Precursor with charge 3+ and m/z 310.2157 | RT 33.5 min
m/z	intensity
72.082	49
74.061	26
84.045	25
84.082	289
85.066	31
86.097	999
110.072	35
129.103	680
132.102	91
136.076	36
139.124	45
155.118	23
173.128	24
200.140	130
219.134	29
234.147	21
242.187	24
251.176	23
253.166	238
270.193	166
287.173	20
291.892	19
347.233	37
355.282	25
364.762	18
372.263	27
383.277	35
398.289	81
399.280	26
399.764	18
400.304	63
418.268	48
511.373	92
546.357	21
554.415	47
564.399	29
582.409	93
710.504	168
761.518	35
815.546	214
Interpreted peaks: 84.08 -> imm. K-17 | 86.10 -> imm. L/I | 132.10 -> y1 | 200.14 -> internal-KA | 219.13 -> y2 | 242.19 -> internal-LK | 253.17 -> b2-17 | 270.19 -> b2 | 287.17 -> internal-AKS | 347.23 -> y3 | 355.28 -> a3 | 383.28 -> b3 | 398.29 -> internal-RLK | 399.76 -> y7-17(2+) | 418.27 -> y4 | 511.37 -> b4 | 546.36 -> y5 | 554.42 -> a5 | 564.40 -> b5-18 | 582.41 -> b5 | 710.50 -> b6 | 815.55 -> y7
Likeliest peptide: LRLKAKSL
Reliability: very high
Mods: none
Elemental formula: C42H81N13O10
Monoisotopic mass: 927.6229 Da
Bonds covered: 7 of 7
Observed mass: 927.625 Da
Order not fixed by the main ion series: none

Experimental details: The specimen is from Homo sapiens. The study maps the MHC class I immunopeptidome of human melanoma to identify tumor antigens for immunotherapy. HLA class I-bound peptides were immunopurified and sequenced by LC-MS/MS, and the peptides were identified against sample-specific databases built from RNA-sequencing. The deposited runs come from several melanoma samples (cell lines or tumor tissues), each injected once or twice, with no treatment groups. Experimental condition: extract: MHC class I immunoprecipitated peptides. The samples were not digested with a protease. Run on orbitrap.